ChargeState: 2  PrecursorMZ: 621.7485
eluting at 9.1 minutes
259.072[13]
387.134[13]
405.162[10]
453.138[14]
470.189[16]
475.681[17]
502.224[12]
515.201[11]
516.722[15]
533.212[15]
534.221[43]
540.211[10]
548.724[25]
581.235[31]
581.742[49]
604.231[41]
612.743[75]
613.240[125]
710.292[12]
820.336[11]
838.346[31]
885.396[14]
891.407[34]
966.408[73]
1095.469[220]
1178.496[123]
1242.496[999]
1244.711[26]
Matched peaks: 405.162 [y3 +QEE]; 533.212 [y4 +Q]; 891.407 [y7 +TKE]; 1095.469 [y9 +GM(+15.99)]; 581.235 [b5]; 710.292 [b6 +E]; 838.346 [b7 +Q]; 966.408 [b8 +Q]; 515.201 [y4-H2O]; 820.336 [b7-H2O]; 612.743 [prec-H2O++]; 613.240 [prec-NH3++]; 1242.496 [prec]
Proposed peptide: M(+15.99)GM(+15.99)TKEQQEE
Confidence: firm, 99%
Mods: oxidation on M1 and oxidation on M3 | Precursor mass error: -6.4 ppm | Matched intensity: 79% | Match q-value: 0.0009 | Source protein: Troponin T, skeletal muscle (tnt-4, K8ERV5) | Precursor neutral mass: 1241.482 Da

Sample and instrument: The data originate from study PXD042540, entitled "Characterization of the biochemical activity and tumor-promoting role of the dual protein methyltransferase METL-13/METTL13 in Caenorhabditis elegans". The sample originates from Caenorhabditis elegans. Digestion of the proteins employed Glu-C.